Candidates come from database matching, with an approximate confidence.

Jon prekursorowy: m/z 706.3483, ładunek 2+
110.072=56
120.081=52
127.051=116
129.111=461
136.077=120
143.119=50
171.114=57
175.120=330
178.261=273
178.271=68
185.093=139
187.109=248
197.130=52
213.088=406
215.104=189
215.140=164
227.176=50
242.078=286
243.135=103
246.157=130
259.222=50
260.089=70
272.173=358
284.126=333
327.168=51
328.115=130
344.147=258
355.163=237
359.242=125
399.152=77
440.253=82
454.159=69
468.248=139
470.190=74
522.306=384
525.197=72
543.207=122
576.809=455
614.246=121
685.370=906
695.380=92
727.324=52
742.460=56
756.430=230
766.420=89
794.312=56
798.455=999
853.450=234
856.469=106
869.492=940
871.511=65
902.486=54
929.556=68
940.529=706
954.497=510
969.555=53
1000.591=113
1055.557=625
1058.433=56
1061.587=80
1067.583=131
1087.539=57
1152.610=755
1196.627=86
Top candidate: GSDPDAALYYLAR
Chance of being right: 0.99
Mods: none
Molecular formula: C63H94N16O21
Monoisotopic mass: 1410.6779 Da
Mass error: +2.9 ppm
Cleavages seen: 10 of 12
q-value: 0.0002
Taxon: Rhizobium etli
Precursor neutral mass: 1410.682 Da
Annotation: 175.120 y1, 246.157 y2, 359.242 y3, 522.306 y4, 685.370 y5, 798.455 y6, 869.492 y7, 940.529 y8, 1055.557 y9, 1152.610 y10, 576.809 y10 2+, 260.089 b3, 543.207 b6, 614.246 b7, 727.324 b8, 127.051 b2-H2O, 242.078 b3-H2O, 454.159 b5-H2O, 525.197 b6-H2O, 185.093 internal DP-CO, 213.088 internal DP, 284.126 internal PDA, 328.115 internal DPD, 355.163 internal PDAA, 399.152 internal DPDA, 468.248 internal PDAAL, 136.077 imm. Y

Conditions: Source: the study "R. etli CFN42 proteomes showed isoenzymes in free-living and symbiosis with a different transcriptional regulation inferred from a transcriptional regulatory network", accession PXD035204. The sample was sourced from Rhizobium etli CFN 42. The peptides result from digestion with trypsin. Precursors were fragmented using HCD; instrument: LTQ.